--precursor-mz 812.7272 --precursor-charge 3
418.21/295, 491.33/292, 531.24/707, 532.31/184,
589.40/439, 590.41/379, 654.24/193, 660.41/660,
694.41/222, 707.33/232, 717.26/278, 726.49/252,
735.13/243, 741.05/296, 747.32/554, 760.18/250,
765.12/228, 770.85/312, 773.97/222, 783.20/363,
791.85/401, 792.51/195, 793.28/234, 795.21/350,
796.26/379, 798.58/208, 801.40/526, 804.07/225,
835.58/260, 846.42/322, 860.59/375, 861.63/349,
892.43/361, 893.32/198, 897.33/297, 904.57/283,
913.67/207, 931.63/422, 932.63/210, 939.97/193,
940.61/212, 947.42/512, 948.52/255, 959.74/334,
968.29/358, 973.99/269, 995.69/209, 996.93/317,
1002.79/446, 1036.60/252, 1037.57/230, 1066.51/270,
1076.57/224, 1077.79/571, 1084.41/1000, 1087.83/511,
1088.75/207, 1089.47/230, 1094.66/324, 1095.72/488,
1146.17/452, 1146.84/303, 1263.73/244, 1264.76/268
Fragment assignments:
747.32,y7
860.59,y8
959.74,y9
1087.83,y10
735.13,y14++
770.85,y15++
892.43,y17++
491.33,b4
654.24,b5
897.33,b7
1089.47,b20++
1088.75,y10 13C
Candidates, best first:
1. (+43.01)-VQYGYNEAGNPIQVIDDAEGLK	tentative
Precursor neutral mass: 2435.160 Da

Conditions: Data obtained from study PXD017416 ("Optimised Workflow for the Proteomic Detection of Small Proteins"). Species: Bacillus subtilis subsp. subtilis str. 168. Recorded for this sample: strain: 168 trp+; material: cells; extract: Lys-C digest; method: LTQ Orbitrap Elite, CID. Fragmentation technique: CID. Expect fragment mass errors of up to 0.5 m/z.